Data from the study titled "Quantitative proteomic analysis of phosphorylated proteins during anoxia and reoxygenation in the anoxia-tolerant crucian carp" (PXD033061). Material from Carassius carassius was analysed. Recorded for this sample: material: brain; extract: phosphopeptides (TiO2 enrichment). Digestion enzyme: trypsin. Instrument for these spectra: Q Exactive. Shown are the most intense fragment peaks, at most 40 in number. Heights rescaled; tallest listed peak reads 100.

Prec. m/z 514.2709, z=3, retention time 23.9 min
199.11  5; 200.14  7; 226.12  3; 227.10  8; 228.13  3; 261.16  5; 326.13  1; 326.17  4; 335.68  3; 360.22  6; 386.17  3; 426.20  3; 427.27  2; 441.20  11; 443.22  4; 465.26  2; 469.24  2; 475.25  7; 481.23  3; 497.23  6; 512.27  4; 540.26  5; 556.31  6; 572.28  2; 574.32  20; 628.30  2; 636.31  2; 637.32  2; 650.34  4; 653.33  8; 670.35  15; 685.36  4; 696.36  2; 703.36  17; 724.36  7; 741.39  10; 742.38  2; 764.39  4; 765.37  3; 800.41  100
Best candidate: NLKAENAPEVDVNK - high, 99%
Formula: C65H109N19O24 | Theoretical neutral mass: 1539.7893 Da | Share of listed intensity explained: 85% | Backbone bonds with an ion: 10 of 13 | Neutral mass: 1539.791 Da
Assignments: 199.11 internal-PE-CO, 200.14 a2, 227.10 internal-PE, 228.13 b2, 261.16 y2, 326.17 internal-PEV, 335.68 b6++, 360.22 y3, 386.17 internal-AENA, 427.27 b4, 441.20 internal-PEVD, 443.22 internal-KAEN, 475.25 y4, 540.26 internal-PEVDV, 556.31 b5, 574.32 y5, 653.33 b6-NH3, 670.35 b6, 685.36 y6-H2O, 703.36 y6, 724.36 b7-NH3, 741.39 b7, 800.41 y7